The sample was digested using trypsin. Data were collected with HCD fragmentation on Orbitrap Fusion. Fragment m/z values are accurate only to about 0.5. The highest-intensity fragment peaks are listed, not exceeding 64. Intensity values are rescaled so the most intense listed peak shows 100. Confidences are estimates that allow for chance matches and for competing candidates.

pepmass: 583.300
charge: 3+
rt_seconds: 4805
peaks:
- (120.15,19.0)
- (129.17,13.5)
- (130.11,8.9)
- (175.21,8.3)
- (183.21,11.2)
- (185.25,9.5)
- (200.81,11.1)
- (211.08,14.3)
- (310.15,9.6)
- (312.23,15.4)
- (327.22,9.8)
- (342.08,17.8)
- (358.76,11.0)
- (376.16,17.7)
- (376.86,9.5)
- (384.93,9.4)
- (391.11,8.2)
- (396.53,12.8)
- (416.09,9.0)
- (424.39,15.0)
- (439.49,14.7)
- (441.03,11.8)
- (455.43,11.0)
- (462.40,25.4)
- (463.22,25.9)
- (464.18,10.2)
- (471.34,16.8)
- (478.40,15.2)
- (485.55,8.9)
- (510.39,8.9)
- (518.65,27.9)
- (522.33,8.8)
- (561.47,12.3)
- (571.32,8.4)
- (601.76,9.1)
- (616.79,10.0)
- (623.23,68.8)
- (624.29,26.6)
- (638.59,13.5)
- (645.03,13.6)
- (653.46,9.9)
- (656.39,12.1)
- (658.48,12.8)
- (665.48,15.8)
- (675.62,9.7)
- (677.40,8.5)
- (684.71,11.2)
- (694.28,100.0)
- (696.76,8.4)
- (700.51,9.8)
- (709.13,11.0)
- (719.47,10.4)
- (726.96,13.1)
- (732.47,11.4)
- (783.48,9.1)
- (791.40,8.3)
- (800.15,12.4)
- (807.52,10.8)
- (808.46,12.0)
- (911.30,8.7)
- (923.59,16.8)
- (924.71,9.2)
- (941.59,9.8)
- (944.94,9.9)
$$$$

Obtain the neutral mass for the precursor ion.
1746.878 Da. Working: subtract the proton mass 1.00728 from the m/z, then multiply by 3.

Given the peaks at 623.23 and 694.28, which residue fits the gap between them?
A gap of 71.05 fits alanine (A), residue mass 71.04.

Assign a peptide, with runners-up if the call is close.
MPLVQSLATLAC(+57.02)SSNR
Confidence: 99%

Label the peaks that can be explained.
694.28 y6, 623.23 y5, 624.29 y5 M+1, 463.22 y4, 462.40 b9-H2O(2+), 342.08 b3, 376.16 y3, 471.34 b9(2+), 312.23 y5(2+), 211.08 b2-H2O, 656.39 b6, 464.18 y4 M+1, 175.21 y1

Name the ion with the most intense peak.
The signal at m/z 694.28 corresponds to y6, namely the last 6 residues (ACSSNR), charge 1+.

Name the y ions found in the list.
y1, y3, y4, y5 and y6.

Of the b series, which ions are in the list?
b3, b6 and b9.